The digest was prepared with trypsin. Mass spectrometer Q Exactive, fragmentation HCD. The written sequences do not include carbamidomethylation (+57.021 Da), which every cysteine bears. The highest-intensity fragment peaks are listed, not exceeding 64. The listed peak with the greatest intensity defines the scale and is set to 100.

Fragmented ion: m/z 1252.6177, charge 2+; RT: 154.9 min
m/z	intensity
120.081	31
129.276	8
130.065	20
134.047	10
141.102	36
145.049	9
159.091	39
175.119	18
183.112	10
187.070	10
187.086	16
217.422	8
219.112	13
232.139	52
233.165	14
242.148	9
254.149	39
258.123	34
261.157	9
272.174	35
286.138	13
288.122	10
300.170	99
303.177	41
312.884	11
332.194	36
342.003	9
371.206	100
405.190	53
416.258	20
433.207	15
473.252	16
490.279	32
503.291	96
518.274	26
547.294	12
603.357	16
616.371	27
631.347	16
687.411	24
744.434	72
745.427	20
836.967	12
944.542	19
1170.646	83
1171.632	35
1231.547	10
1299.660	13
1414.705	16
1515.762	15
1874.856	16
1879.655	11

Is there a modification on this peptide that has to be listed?
Nope.

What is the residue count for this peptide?
Peptide length = 24 residues.

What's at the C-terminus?
Arginine [R].

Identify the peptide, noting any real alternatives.
1) IWAFLGDGETDEPESLGAISLAGR (0.99)

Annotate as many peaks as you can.
F immonium 120.081; W immonium 159.091; y1 175.119; int. GE 187.070; int. AF 219.112; y2 232.139; int. FL-CO 233.165; int. LGA 242.148; int. WA 258.123; int. FL 261.157; a2 272.174; int. LGD 286.138; b2 300.170; y3 303.177; int. AFL 332.194; b3 371.206; int. WAF 405.190; y4 416.258; int. FLGD 433.207; a4 490.279; y5 503.291; b4 518.274; y6 616.371; b5 631.347; y7 687.411; y8 744.434; y10 944.542; y12 1170.646; y14 1414.705; y15 1515.762

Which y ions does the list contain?
y1, y2, y3, y4, y5, y6, y7, y8, y10, y12, y14 and y15.

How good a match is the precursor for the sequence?
Using the theoretical m/z of 1252.6188, one obtains an error of -0.9 ppm.

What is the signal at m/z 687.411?
What appears at m/z 687.411 is y7, namely the last 7 residues (AISLAGR), charge 1+.